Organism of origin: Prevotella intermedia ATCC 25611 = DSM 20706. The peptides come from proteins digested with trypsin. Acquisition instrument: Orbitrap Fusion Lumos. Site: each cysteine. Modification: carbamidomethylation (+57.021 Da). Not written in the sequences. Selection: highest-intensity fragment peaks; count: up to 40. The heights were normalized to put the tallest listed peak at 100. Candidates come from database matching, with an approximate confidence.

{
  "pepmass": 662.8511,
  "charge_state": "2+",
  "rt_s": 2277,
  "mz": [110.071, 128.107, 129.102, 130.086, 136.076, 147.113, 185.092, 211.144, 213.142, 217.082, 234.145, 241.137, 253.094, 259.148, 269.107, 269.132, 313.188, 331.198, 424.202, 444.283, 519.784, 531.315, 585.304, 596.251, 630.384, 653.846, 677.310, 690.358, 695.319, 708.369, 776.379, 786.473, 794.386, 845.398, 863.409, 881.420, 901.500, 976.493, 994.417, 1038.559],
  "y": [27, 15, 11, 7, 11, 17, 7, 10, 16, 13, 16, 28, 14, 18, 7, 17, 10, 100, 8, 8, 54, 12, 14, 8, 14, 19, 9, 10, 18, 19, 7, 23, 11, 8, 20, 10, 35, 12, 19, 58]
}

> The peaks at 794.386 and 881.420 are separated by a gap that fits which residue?
Observed difference: 87.034. Matching residue: serine (S). Residue mass: 87.032.

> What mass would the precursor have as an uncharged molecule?
From (m/z − 1.00728) × 2 we get 1323.688 Da.

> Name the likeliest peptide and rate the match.
[Acetyl]-LMHDGVVSLPSK 0.85

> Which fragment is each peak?
110.071: immonium H | 128.107: a1+ | 129.102: y1-H2O+ | 130.086: y1-NH3+ | 147.113: y1+ | 185.092: int. PS | 211.144: int. LP | 234.145: y2+ | 253.094: int. HD | 259.148: a2+ | 269.107: int. MH | 269.132: b2-H2O+ | 313.188: y3-H2O+ | 331.198: y3+ | 424.202: b3+ | 444.283: y4+ | 519.784: y10++ | 531.315: y5+ | 585.304: y11++ | 596.251: b5+ | 630.384: y6+ | 653.846: precursor-H2O++ | 677.310: b6-H2O+ | 695.319: b6+ | 776.379: b7-H2O+ | 786.473: y8+ | 794.386: b7+ | 863.409: b8-H2O+ | 881.420: b8+ | 901.500: y9+ | 976.493: b9-H2O+ | 1038.559: y10+

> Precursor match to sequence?
Computed m/z 662.8501, giving +1.5 ppm error.

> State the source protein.
Transporter (CTM62_03300, A0A2D3L5V1), residues 248 to 259; it is shared, with other genes numbering 11.